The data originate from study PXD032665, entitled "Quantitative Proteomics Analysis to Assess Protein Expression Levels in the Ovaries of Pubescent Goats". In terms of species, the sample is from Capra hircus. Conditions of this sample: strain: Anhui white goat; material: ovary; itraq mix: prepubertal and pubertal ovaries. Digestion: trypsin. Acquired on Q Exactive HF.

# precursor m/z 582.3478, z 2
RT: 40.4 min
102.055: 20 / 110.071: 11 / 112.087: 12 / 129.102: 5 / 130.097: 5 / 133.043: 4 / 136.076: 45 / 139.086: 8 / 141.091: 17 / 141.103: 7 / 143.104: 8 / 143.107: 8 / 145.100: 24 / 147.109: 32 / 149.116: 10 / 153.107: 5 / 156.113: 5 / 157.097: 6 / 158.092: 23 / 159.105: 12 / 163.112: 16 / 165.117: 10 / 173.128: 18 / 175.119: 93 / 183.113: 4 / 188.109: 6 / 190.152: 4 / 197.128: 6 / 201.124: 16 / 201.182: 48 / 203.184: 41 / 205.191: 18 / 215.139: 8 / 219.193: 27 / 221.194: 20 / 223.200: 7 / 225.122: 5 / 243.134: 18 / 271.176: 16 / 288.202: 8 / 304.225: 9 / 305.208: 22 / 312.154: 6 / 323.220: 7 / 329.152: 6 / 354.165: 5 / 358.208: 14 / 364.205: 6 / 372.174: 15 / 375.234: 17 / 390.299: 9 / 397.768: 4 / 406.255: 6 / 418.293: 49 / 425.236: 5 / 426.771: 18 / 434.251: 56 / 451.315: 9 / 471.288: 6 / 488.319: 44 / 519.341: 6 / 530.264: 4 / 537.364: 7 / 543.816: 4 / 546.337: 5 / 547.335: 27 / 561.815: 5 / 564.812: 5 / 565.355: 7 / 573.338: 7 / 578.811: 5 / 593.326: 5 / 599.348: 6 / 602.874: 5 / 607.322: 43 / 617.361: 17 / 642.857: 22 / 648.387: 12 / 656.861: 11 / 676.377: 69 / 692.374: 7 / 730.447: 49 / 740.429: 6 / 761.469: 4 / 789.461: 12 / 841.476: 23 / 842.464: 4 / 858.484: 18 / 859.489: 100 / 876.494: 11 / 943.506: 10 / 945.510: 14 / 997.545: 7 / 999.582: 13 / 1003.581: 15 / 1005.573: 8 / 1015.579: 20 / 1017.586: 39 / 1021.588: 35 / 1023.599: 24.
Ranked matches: {"(+304.21)-ELEISLR": "very high, 98%"}
PTMs: an iTRAQ 8-plex tag on the N-terminus
Molecular formula: C44[13C]7H90N13[15N]O16
Calculated monoisotopic mass: 1162.6864 Da
Cleavages seen: 6 of 6
Order taken from the database: none
Fragment ions:
175.119,y1
676.377,b3
434.251,b1
730.447,y6
488.319,y4
547.335,b2
158.092,y1-NH3
102.055,imm(E)
858.484,b5-H2O
375.234,y3
617.361,y5
271.176,y2-NH3
358.208,y3-NH3
648.387,a3
789.461,b4
112.087,imm(R-NH3)
876.494,b5
288.202,y2
573.338,precursor-H2O++
406.255,a1
471.288,y4-NH3
599.348,y5-H2O
519.341,a2
761.469,a4